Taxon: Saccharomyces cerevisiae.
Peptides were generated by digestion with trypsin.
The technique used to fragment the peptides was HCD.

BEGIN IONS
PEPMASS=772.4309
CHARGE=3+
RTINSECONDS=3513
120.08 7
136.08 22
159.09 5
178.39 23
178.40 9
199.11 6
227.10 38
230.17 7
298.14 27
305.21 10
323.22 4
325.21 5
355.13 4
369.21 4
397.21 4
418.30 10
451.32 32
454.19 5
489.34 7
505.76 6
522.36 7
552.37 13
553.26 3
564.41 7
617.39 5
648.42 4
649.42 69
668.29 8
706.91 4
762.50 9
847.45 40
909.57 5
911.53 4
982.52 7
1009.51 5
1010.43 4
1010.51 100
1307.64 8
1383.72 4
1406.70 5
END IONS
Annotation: b(6) = 1010.51, y(3) = 649.42, b(5) = 847.45, PE internal = 227.10, y(1) = 451.32, PEA internal = 298.14, imm(Y) = 136.08, y(2) = 552.37, intact tag = 305.21, b(1) = 418.30, y(4) = 762.50, b(9) = 1307.64, a(6) = 982.52, b(2) = 489.34, imm(F) = 120.08, PT internal = 199.11, b(10) = 1406.70, y(3)^2+ = 325.21, y(5) = 909.57, b(3) = 617.39, PEAV internal = 397.21
Peptide matches:
* [TMTpro]-IAQDDYPEAVFLPTK[TMTpro]: 0.99
Molecular formula: C95[13C]14H169N19[15N]4O31; Calculated monoisotopic mass: 2314.2706 Da; Mass error: +0.1 ppm; Matched intensity: 79%; Species: Saccharomyces cerevisiae